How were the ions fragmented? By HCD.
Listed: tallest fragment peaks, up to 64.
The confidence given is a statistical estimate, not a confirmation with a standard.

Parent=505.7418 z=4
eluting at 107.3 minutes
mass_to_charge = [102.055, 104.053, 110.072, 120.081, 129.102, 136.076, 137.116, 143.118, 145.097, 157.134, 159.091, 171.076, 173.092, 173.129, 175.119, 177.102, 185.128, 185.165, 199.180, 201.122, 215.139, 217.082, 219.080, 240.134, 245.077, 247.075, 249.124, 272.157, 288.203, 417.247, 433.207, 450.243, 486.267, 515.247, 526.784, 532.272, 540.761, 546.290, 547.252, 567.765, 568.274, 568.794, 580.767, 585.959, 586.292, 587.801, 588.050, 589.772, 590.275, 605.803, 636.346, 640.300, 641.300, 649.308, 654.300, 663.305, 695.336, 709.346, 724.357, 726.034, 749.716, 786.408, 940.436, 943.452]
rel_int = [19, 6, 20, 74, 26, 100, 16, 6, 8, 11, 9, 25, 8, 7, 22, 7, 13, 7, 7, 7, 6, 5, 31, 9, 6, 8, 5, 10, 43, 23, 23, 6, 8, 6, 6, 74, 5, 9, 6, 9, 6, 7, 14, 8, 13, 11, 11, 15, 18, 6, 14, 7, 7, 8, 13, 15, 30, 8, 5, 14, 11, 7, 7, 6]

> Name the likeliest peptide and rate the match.
DMEKIWHHTFYN[Deamidated]ELR (99%)

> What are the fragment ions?
175.119,y1
288.203,y2
417.247,y3
532.272,y4
695.336,y5
943.452,y7
540.761,y8(2+)
247.075,b2
940.436,b7
589.772,b9(2+)
663.305,b10(2+)
515.247,y4-NH3
580.767,b9-H2O(2+)
654.300,b10-H2O(2+)
219.080,a2
217.082,internal N[Deamidated]E-CO
245.077,internal N[Deamidated]E
249.124,internal TF
102.055,E immonium
104.053,M immonium
110.072,H immonium
120.081,F immonium
136.076,Y immonium
159.091,W immonium
590.275,b9(2+) isotope